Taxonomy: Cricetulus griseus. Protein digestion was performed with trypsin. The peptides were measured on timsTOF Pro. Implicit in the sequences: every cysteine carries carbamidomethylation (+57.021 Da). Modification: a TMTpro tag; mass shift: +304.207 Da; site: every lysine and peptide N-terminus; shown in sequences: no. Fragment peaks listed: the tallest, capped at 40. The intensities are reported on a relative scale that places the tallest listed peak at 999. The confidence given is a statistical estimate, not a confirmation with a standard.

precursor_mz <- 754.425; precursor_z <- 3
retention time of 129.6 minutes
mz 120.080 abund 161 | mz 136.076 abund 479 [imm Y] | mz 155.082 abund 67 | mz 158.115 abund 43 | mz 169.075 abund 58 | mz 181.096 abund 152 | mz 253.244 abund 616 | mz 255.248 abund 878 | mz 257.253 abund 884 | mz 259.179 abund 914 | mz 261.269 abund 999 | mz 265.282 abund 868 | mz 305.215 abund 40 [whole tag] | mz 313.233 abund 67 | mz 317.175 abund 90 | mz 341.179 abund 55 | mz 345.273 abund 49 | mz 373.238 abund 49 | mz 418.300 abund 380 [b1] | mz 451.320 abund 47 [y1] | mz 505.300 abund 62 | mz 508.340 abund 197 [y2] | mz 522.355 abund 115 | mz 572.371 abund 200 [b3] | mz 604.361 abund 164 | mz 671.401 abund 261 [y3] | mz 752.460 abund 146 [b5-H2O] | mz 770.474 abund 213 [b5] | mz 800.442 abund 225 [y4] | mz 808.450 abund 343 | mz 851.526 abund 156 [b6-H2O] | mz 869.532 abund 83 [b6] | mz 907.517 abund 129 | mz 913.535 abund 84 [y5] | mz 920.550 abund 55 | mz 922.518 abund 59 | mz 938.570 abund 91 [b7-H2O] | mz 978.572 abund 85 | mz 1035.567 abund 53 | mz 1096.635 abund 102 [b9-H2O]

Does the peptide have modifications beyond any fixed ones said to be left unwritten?
No modifications to list.

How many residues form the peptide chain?
Number of residues: 16.

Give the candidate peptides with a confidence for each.
LPGPTVSASYALEYGK
Posterior probability: 99%

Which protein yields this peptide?
Adenine phosphoribosyltransferase (APRT, P47952), residues 92 to 107; it is shared, with other genes numbering 1.

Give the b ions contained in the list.
b1, b3, b5 and b6.